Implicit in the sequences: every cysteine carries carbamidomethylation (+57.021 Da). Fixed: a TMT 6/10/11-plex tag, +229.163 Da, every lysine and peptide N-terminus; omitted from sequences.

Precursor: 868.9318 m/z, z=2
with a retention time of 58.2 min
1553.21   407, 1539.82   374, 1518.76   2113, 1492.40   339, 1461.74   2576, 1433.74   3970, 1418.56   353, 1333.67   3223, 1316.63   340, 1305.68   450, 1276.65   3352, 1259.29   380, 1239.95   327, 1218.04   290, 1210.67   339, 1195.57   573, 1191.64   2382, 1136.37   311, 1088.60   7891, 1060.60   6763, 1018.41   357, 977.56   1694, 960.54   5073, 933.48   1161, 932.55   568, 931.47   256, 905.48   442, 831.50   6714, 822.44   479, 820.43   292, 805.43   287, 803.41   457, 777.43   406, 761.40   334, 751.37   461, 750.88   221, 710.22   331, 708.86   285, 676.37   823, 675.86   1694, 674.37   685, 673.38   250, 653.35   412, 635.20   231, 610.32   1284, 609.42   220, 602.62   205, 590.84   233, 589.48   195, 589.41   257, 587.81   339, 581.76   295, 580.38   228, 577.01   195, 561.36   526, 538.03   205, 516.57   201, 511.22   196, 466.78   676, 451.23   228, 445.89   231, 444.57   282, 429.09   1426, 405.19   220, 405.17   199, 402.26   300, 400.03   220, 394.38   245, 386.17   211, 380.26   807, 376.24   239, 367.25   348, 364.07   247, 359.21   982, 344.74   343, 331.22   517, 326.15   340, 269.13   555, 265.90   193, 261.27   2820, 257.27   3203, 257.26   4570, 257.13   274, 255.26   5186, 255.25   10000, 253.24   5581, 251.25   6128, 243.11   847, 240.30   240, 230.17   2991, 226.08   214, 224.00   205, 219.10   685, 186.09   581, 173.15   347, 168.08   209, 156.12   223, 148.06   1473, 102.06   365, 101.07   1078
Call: EKDEQMGGQGAE - 0.99
Formula: C65[13C]8H119N17[15N]2O27S
Theoretical neutral mass: 1735.8453 Da
Precursor error: +2.2 ppm
Intensity explained: 44%
Backbone bonds with an ion: 10 of 11
Residues whose order the peaks leave open: K2-D3
Peak assignments:
101.07 imm(Q)
102.06 imm(E)
148.06 y1
219.10 y2
230.17 tag ion
243.11 int(GGQ)
257.13 int(QGA)
331.22 a1
359.21 b1
386.17 y4-H2O
610.32 b6^2
750.88 b10-H2O^2
751.37 b10-NH3^2
831.50 b3
932.55 a4
960.54 b4
1060.60 a5
1088.60 b5
1276.65 b7
1333.67 b8
1433.74 a9
1461.74 b9
1518.76 b10

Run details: Organism of origin: Cyprinodon variegatus. Enzyme: trypsin. Mass spectrometer: LTQ Orbitrap Elite.